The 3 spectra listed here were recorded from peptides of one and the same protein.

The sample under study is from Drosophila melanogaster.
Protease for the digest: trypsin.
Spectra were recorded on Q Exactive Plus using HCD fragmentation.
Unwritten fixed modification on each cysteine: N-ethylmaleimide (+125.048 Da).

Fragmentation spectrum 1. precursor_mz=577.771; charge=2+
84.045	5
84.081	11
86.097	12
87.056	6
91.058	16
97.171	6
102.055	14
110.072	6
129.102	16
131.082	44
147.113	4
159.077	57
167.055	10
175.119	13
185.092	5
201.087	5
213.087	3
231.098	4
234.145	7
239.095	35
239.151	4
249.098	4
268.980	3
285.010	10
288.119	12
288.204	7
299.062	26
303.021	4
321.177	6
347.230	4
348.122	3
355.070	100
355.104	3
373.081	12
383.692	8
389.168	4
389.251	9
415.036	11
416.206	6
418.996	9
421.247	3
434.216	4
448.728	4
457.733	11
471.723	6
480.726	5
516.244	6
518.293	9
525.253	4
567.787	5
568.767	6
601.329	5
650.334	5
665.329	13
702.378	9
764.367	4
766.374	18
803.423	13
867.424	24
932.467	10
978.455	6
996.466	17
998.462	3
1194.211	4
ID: SAETTM[Oxidation]ETLR, very strong, 99%
Peak assignments:
84.045	5	imm(E-H2O)
84.081	11	?
86.097	12	imm(L/I)
87.056	6	?
91.058	16	?
97.171	6	?
102.055	14	imm(E)
110.072	6	?
129.102	16	?
131.082	44	a2
147.113	4	?
159.077	57	b2
167.055	10	?
175.119	13	y1
185.092	5	?
201.087	5	?
213.087	3	?
231.098	4	?
234.145	7	?
239.095	35	?
239.151	4	?
249.098	4	?
268.980	3	?
285.010	10	?
288.119	12	b3
288.204	7	y2
299.062	26	?
303.021	4	?
321.177	6	?
347.230	4	?
348.122	3	?
355.070	100	?
355.104	3	?
373.081	12	?
383.692	8	y6++
389.168	4	b4
389.251	9	y3
415.036	11	?
416.206	6	?
418.996	9	?
421.247	3	?
434.216	4	y7++
448.728	4	?
457.733	11	?
471.723	6	?
480.726	5	?
516.244	6	?
518.293	9	y4
525.253	4	y9-H2O++
567.787	5	?
568.767	6	parent-H2O++
601.329	5	y5-CH4SO
650.334	5	?
665.329	13	y5
702.378	9	y6-CH4SO
764.367	4	?
766.374	18	y6
803.423	13	y7-CH4SO
867.424	24	y7
932.467	10	y8-CH4SO
978.455	6	y8-H2O
996.466	17	y8
998.462	3	?
1194.211	4	?

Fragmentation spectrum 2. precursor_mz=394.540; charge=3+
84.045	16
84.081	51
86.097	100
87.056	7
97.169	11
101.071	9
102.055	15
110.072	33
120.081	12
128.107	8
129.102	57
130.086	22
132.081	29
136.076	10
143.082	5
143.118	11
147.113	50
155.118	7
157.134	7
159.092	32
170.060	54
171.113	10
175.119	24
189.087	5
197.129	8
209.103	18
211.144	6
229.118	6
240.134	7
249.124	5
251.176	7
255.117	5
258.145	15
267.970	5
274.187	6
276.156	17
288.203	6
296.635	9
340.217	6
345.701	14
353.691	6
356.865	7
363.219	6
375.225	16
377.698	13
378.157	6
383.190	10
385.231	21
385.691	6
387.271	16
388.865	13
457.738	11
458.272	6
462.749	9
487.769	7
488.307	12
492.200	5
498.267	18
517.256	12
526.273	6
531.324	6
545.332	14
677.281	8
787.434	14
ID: WAHNQGLVEK, very strong, 99%
Peak assignments:
84.045	16	imm(E-H2O)
84.081	51	imm(K-NH3)
86.097	100	imm(L/I)
87.056	7	imm(N)
97.169	11	?
101.071	9	imm(Q)
102.055	15	imm(E)
110.072	33	imm(H)
120.081	12	?
128.107	8	?
129.102	57	y1-H2O
130.086	22	y1-NH3
132.081	29	?
136.076	10	?
143.082	5	?
143.118	11	GL-CO internal
147.113	50	y1
155.118	7	?
157.134	7	?
159.092	32	imm(W)
170.060	54	?
171.113	10	GL internal
175.119	24	?
189.087	5	b3-H2O++
197.129	8	?
209.103	18	AH internal
211.144	6	?
229.118	6	VE internal
240.134	7	?
249.124	5	?
251.176	7	?
255.117	5	b4++
258.145	15	y2-H2O
267.970	5	?
274.187	6	?
276.156	17	y2
288.203	6	?
296.635	9	?
340.217	6	?
345.701	14	?
353.691	6	?
356.865	7	?
363.219	6	?
375.225	16	y3
377.698	13	?
378.157	6	?
383.190	10	?
385.231	21	?
385.691	6	?
387.271	16	?
388.865	13	parent-NH3+++
457.738	11	?
458.272	6	?
462.749	9	y8++
487.769	7	?
488.307	12	y4
492.200	5	b4-NH3
498.267	18	y9++
517.256	12	?
526.273	6	?
531.324	6	?
545.332	14	y5
677.281	8	b6-NH3
787.434	14	y7

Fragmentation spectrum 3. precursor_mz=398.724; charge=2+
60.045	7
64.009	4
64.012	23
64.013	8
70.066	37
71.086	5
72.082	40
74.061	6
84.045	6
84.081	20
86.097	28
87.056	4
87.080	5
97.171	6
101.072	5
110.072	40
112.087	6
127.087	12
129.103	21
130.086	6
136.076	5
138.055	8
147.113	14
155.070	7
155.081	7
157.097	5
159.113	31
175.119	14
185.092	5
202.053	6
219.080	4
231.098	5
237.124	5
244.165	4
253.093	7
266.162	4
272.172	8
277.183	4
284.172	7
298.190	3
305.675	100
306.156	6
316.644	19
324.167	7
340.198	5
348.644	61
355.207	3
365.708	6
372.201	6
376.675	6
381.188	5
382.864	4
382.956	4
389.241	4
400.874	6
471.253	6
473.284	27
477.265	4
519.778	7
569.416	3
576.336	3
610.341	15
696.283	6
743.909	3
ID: SVHGQLR, very strong, 99%
Peak assignments:
60.045	7	a1
64.009	4	?
64.012	23	?
64.013	8	?
70.066	37	?
71.086	5	?
72.082	40	imm(V)
74.061	6	?
84.045	6	imm(Q-NH3)
84.081	20	?
86.097	28	imm(L/I)
87.056	4	?
87.080	5	?
97.171	6	?
101.072	5	imm(Q)
110.072	40	imm(H)
112.087	6	imm(R-NH3)
127.087	12	?
129.103	21	?
130.086	6	?
136.076	5	?
138.055	8	?
147.113	14	?
155.070	7	?
155.081	7	?
157.097	5	?
159.113	31	a2
175.119	14	y1
185.092	5	?
202.053	6	?
219.080	4	?
231.098	5	?
237.124	5	?
244.165	4	?
253.093	7	?
266.162	4	?
272.172	8	?
277.183	4	?
284.172	7	?
298.190	3	?
305.675	100	y5++
306.156	6	b3-H2O
316.644	19	?
324.167	7	b3
340.198	5	?
348.644	61	?
355.207	3	y6++
365.708	6	?
372.201	6	?
376.675	6	?
381.188	5	b4
382.864	4	?
382.956	4	?
389.241	4	?
400.874	6	?
471.253	6	?
473.284	27	y4
477.265	4	?
519.778	7	?
569.416	3	?
576.336	3	?
610.341	15	y5
696.283	6	?
743.909	3	?

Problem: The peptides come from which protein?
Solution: Smrter, isoform G (Smr, M9PGZ8).